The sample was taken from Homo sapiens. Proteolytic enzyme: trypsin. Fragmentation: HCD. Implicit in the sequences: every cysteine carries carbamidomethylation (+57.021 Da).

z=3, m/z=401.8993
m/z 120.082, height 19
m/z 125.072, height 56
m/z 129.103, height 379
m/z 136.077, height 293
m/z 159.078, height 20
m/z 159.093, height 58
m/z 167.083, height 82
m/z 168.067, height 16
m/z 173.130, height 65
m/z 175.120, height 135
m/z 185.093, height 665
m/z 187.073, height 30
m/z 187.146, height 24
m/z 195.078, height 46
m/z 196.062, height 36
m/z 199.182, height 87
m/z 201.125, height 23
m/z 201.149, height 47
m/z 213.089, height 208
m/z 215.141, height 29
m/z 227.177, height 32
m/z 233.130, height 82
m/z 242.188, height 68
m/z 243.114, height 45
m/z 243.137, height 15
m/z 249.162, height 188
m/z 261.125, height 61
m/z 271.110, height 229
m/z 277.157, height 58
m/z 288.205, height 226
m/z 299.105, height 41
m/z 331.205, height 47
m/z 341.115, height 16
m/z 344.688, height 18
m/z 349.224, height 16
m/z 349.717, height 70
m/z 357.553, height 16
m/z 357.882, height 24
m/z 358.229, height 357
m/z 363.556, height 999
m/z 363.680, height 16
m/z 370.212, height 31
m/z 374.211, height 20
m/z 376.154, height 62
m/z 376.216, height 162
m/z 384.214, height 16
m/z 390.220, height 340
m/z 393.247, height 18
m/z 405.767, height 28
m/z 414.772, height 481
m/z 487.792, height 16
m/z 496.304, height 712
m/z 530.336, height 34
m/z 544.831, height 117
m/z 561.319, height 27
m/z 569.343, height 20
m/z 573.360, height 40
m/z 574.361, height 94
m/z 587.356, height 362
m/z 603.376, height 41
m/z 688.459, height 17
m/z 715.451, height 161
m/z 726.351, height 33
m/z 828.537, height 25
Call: DPYLKGELLR
ID confidence: 99%
Alternatives: n/a
PTMs: none; Monoisotopic mass: 1202.6659 Da; Precursor error: +8.4 ppm; From protein: Nuclear RNA export factor 2 (NXF2, Q9GZY0); Taxon: Homo sapiens; Observed mass: 1202.676 Da
Matched peaks:
m/z 120.082, height 19, label n/a
m/z 125.072, height 56, label n/a
m/z 129.103, height 379, label n/a
m/z 136.077, height 293, label immonium Y
m/z 159.078, height 20, label internal GE-CO
m/z 159.093, height 58, label n/a
m/z 167.083, height 82, label n/a
m/z 168.067, height 16, label n/a
m/z 173.130, height 65, label n/a
m/z 175.120, height 135, label y(1)
m/z 185.093, height 665, label a(2)
m/z 187.073, height 30, label internal GE
m/z 187.146, height 24, label n/a
m/z 195.078, height 46, label b(2)-H2O
m/z 196.062, height 36, label n/a
m/z 199.182, height 87, label internal LL-CO
m/z 201.125, height 23, label n/a
m/z 201.149, height 47, label y(3)(2+)
m/z 213.089, height 208, label b(2)
m/z 215.141, height 29, label internal EL-CO
m/z 227.177, height 32, label internal LL
m/z 233.130, height 82, label internal PY-CO
m/z 242.188, height 68, label internal LK
m/z 243.114, height 45, label n/a
m/z 243.137, height 15, label internal EL
m/z 249.162, height 188, label internal YL-CO
m/z 261.125, height 61, label internal PY
m/z 271.110, height 229, label n/a
m/z 277.157, height 58, label internal YL
m/z 288.205, height 226, label y(2)
m/z 299.105, height 41, label n/a
m/z 331.205, height 47, label y(8)(3+)
m/z 341.115, height 16, label n/a
m/z 344.688, height 18, label n/a
m/z 349.224, height 16, label y(6)-H2O(2+)
m/z 349.717, height 70, label y(6)-NH3(2+)
m/z 357.553, height 16, label n/a
m/z 357.882, height 24, label n/a
m/z 358.229, height 357, label y(6)(2+)
m/z 363.556, height 999, label y(9)(3+)
m/z 363.680, height 16, label n/a
m/z 370.212, height 31, label n/a
m/z 374.211, height 20, label internal PYL
m/z 376.154, height 62, label b(3)
m/z 376.216, height 162, label n/a
m/z 384.214, height 16, label n/a
m/z 390.220, height 340, label n/a
m/z 393.247, height 18, label n/a
m/z 405.767, height 28, label y(7)-H2O(2+)
m/z 414.772, height 481, label y(7)(2+)
m/z 487.792, height 16, label y(8)-NH3(2+)
m/z 496.304, height 712, label y(8)(2+)
m/z 530.336, height 34, label y(4)
m/z 544.831, height 117, label y(9)(2+)
m/z 561.319, height 27, label n/a
m/z 569.343, height 20, label y(5)-H2O
m/z 573.360, height 40, label n/a
m/z 574.361, height 94, label n/a
m/z 587.356, height 362, label y(5)
m/z 603.376, height 41, label n/a
m/z 688.459, height 17, label n/a
m/z 715.451, height 161, label y(6)
m/z 726.351, height 33, label n/a
m/z 828.537, height 25, label y(7)